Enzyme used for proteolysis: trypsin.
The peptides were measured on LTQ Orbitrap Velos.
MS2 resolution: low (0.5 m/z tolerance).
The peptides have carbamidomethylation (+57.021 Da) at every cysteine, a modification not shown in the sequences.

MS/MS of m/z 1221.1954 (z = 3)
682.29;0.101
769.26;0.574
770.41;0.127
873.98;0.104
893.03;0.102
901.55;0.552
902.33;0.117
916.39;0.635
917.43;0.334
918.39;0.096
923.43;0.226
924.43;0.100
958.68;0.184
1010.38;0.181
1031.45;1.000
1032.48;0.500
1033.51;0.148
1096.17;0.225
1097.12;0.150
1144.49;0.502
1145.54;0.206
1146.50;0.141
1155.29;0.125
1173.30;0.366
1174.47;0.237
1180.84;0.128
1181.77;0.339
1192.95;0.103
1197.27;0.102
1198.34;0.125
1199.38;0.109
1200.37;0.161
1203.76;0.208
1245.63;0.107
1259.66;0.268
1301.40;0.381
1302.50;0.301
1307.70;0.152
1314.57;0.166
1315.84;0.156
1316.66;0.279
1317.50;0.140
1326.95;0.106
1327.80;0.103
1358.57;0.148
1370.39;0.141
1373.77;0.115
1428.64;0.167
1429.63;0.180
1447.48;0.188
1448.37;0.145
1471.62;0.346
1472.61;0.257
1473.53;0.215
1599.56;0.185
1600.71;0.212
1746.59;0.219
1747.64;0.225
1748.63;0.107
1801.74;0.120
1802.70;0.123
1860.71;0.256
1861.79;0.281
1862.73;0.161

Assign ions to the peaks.
682.29 is y5 | 769.26 is y6 | 770.41 is y6 M+1 | 873.98 is b16^2 | 901.55 is y15^2 | 916.39 is y7 | 917.43 is y7 M+1 | 923.43 is b8 | 924.43 is b8 M+1 | 958.68 is y16^2 | 1010.38 is b9 | 1031.45 is y8 | 1032.48 is y8 M+1 | 1096.17 is y18^2 | 1144.49 is y9 | 1145.54 is y9 M+1 | 1173.30 is b10 | 1259.66 is b23^2 | 1301.40 is b12 | 1302.50 is b12 M+1 | 1314.57 is y11 | 1326.95 is y23^2 | 1358.57 is b13 | 1370.39 is y24^2 | 1373.77 is b25^2 | 1428.64 is y12 | 1429.63 is y12 M+1 | 1447.48 is b26^2 | 1471.62 is b14 | 1472.61 is b14 M+1 | 1599.56 is b15 | 1600.71 is b15 M+1 | 1746.59 is b16 | 1747.64 is b16 M+1 | 1801.74 is y15 | 1802.70 is y15 M+1 | 1860.71 is b17 | 1861.79 is b17 M+1

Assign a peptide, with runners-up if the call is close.
HDTSDYGFSYGAGLQFNPM(+15.99)ENVALDFSYEQSR
Assignment confidence: almost certain, 99%

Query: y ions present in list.
y5, y6, y7, y8, y9, y11, y12, y15, y16, y18, y23 and y24.

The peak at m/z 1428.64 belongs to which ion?
The ion y12 accounts for m/z 1428.64: the last 12 residues (NVALDFSYEQSR), charge 1+.

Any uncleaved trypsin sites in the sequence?
None.